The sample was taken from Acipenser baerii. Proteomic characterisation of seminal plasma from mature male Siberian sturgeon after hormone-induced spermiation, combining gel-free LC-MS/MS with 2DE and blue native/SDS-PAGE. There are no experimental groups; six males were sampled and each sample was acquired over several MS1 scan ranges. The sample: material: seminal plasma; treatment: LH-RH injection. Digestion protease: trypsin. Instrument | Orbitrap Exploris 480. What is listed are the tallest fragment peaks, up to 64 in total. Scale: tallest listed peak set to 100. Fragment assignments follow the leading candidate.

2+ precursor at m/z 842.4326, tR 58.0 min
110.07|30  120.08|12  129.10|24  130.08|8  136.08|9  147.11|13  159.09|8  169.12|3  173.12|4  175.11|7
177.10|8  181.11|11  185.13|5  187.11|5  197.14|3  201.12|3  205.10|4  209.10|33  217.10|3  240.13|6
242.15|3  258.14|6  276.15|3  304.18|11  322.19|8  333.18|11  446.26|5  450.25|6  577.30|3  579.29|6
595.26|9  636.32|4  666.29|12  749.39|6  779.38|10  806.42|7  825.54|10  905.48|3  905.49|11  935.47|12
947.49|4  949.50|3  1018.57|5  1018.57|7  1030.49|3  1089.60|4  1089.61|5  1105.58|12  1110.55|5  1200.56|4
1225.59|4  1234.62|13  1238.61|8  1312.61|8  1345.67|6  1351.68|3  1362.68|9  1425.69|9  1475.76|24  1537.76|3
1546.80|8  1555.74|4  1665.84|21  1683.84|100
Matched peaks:
mz,ion
147.11,y(1) +K
276.15,y(2) +E
333.18,y(3) +G
446.26,y(4) +I
595.26,y(5) +C[+45.9877]
666.29,y(6) +A
779.38,y(7) +I
935.47,y(9) +GV
1105.58,y(11) +GL
1234.62,y(12) +E
1362.68,y(13) +Q
1475.76,y(14) +L
1546.80,y(15) +A
209.10,b(2) +HA
322.19,b(3) +L
450.25,b(4) +Q
579.29,b(5) +E
636.32,b(6) +G
749.39,b(7) +L
806.42,b(8) +G
905.48,b(9) +V
1018.57,b(10) +I
1089.60,b(11) +A
1238.61,b(12) +C[+45.9877]
1351.68,b(13) +I
1537.76,b(15) +GE
1345.67,y(13)-NH3
304.18,b(3)-H2O
181.11,a(2)
242.15,LQ internal
110.07,imm(H)
What it could be:
* HALQEGLGVIAC[+45.9877]IGEK, near certain, 99%
Modifications: methylthio (MMTS) blocking on C12
Precursor error: +1.3 ppm
Backbone bonds with an ion: 15 of 15
Order taken from the database: none